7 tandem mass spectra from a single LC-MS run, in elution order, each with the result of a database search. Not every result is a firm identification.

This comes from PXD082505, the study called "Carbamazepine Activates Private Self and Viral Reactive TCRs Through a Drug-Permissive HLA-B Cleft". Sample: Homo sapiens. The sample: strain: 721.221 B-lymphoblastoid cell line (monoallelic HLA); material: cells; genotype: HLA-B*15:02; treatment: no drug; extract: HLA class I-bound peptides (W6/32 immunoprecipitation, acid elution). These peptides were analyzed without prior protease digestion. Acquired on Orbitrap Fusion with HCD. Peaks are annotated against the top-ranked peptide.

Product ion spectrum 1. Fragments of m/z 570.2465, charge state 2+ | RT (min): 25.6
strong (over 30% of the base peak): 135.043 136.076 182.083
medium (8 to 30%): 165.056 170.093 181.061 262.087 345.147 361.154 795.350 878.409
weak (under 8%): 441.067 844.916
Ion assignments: y1 +Y = 182.083, y2 +Y = 345.147, y7 = 878.409, b2 +NM[Oxidation] = 262.087, b7 = 795.350, b3-CH4SO = 361.154, imm. Y = 136.076
Proposed sequence: NM[Oxidation]YKGGQYY (prob. 0.90)
Mods: oxidation on M2
Neutral mass: 1138.478 Da

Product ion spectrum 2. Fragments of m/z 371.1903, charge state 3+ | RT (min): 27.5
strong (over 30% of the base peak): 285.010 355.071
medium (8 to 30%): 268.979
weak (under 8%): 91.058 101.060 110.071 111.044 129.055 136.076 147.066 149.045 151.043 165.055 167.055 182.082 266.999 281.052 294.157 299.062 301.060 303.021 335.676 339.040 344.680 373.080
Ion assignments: y1 +Y = 182.082, b5²⁺ = 294.157, b6²⁺ +T = 344.680, b6-H2O²⁺ = 335.676, imm. H = 110.071, imm. Y = 136.076
Proposed sequence: HQAIHTIEY (prob. 0.90)
Mods: none
Neutral mass: 1110.549 Da

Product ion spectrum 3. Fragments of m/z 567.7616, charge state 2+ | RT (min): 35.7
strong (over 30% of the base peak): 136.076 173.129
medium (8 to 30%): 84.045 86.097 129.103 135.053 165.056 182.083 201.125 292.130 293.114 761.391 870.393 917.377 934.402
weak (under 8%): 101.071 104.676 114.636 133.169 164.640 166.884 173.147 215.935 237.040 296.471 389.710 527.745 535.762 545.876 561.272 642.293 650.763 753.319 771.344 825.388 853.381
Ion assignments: y1 +Y = 182.083, y6 = 771.344, y7 +Y = 934.402, b2 +SL = 201.125, b7 = 825.388, y2-H2O = 292.130, y2-NH3 = 293.114, y7-NH3 = 917.377, b7-CH4SO = 761.391, a2 = 173.129, precursor-CH4SO²⁺ = 535.762, imm. Q-NH3 = 84.045, imm. L/I = 86.097, imm. Q = 101.071, imm. Y = 136.076
Proposed sequence: SLYKDAM[Oxidation]QY (prob. 0.85) / something unlisted (prob. 0.15)
Mods: oxidation on M7
Neutral mass: 1133.509 Da

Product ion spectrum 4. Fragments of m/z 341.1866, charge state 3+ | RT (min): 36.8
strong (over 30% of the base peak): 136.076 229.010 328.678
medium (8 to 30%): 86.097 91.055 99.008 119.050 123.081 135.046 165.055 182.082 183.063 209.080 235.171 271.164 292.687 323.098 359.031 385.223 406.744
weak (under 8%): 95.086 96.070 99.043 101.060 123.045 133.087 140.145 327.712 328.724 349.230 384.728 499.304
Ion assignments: y1 +Y = 182.082, b3 +DLR = 385.223, b4²⁺ +R = 271.164, b5²⁺ +D = 328.678, imm. L/I = 86.097, imm. Y = 136.076
Proposed sequence: DLRRDIAY (prob. 0.80) / something unlisted (prob. 0.20)
Neutral mass: 1020.538 Da

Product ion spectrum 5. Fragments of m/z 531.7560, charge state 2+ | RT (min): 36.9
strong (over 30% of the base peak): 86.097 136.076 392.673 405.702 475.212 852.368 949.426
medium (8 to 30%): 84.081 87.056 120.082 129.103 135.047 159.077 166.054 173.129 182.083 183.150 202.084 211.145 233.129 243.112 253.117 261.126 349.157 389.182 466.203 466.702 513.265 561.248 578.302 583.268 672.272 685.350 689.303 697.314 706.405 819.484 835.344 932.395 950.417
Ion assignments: y2 +SF = 253.117, y5 +GHN = 561.248, y6 +Q = 689.303, y7 +Y = 852.368, y8 +P = 949.426, y8²⁺ = 475.212, b2 +LP = 211.145, b7²⁺ = 405.702, y3-H2O = 349.157, y6-NH3 = 672.272, y7-NH3 = 835.344, y8-NH3 = 932.395, y8-H2O²⁺ = 466.203, y8-NH3²⁺ = 466.702, a2 = 183.150, internal-NS = 202.084, internal-PY-CO = 233.129, internal-PY = 261.126, internal-PYQ = 389.182, internal-PYQGH = 583.268, internal-PYQGHN = 697.314, imm. L/I = 86.097, imm. N = 87.056, imm. F = 120.082, imm. Y = 136.076
Proposed sequence: LPYQGHNSF (prob. 0.95)
Mods: none
Neutral mass: 1061.497 Da

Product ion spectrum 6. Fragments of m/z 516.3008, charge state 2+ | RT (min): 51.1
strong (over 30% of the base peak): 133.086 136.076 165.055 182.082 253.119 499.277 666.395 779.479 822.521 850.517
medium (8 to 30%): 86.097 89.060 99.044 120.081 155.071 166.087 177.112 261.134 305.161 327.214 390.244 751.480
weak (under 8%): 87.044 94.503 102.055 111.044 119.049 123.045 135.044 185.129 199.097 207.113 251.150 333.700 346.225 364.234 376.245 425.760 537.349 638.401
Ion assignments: y1 +Y = 182.082, y2 +A = 253.119, b3 +AVR = 327.214, b5 +PL = 537.349, b6 +E = 666.395, b6²⁺ = 333.700, b7 +L = 779.479, b7²⁺ = 390.244, b8 +A = 850.517, b8²⁺ = 425.760, a6 = 638.401, a7 = 751.480, a8 = 822.521, internal-LA = 185.129, imm. L/I = 86.097, imm. E = 102.055, imm. Y = 136.076
Proposed sequence: AVRPLELAY (prob. 0.90)
Mods: none
Neutral mass: 1030.587 Da

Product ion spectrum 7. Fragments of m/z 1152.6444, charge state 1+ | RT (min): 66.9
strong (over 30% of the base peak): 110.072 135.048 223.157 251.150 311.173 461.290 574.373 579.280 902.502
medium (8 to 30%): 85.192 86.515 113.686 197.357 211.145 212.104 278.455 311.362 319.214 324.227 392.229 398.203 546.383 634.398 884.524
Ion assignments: y5 = 579.280, y8 +PLL = 902.502, b2 +HL = 251.150, b4 +PL = 461.290, b5 +L = 574.373, a2 = 223.157, internal-LP = 211.145, internal-PN = 212.104, internal-PNV = 311.173, internal-LPL = 324.227, internal-PNVS = 398.203, internal-PLLPNV = 634.398, imm. H = 110.072
Proposed sequence: HLPLLPNVSY (prob. 0.90)
Mods: none
Neutral mass: 1151.637 Da